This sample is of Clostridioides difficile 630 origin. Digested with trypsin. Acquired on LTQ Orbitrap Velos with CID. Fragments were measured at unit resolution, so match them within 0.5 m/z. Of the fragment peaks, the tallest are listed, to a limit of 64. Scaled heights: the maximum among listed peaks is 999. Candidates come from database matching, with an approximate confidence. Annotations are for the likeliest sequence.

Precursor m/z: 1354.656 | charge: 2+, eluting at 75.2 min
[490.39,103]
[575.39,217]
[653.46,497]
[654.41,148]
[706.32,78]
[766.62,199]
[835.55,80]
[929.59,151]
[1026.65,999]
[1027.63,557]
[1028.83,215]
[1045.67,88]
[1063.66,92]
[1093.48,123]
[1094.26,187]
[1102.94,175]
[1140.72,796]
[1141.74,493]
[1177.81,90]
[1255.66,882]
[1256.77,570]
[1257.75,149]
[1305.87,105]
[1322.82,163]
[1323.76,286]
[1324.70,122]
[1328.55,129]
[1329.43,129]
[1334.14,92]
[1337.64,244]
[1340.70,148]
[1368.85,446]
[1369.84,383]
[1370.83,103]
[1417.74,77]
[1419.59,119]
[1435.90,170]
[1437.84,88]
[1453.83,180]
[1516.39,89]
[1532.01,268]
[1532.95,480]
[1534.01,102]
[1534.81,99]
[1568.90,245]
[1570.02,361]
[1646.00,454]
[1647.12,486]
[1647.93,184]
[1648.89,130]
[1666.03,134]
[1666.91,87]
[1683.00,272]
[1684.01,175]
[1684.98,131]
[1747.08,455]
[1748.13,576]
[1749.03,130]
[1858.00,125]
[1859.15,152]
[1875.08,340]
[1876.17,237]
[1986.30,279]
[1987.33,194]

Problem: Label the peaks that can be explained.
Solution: y4 490.39, b6-H2O 575.39, y5 653.46, y5 iso1 654.41, b7 706.32, y6 766.62, y7 929.59, y8 1026.65, y8 iso1 1027.63, b10-H2O 1045.67, b10 1063.66, y9 1140.72, y9 iso1 1141.74, b11 1177.81, y10 1255.66, y10 iso1 1256.77, b12-H2O 1322.82, b12-NH3 1323.76, b12-NH3 iso1 1324.70, b12 1340.70, y11 1368.85, y11 iso1 1369.84, b13-H2O 1435.90, b13 1453.83, y12 1532.01, b14 1568.90, y13 1646.00, y13 iso1 1647.12, b15 1683.00, b15 iso1 1684.01, y14 1747.08, y14 iso1 1748.13, y15-NH3 1858.00, y15-NH3 iso1 1859.15, y15 1875.08, y15 iso1 1876.17

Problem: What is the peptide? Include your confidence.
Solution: GYDGISIQQTNYIDNPYIYETLK
Chance of being right: 99%
Lower-ranked matches: none found

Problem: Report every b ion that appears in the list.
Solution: b7, b10, b11, b12, b13, b14 and b15.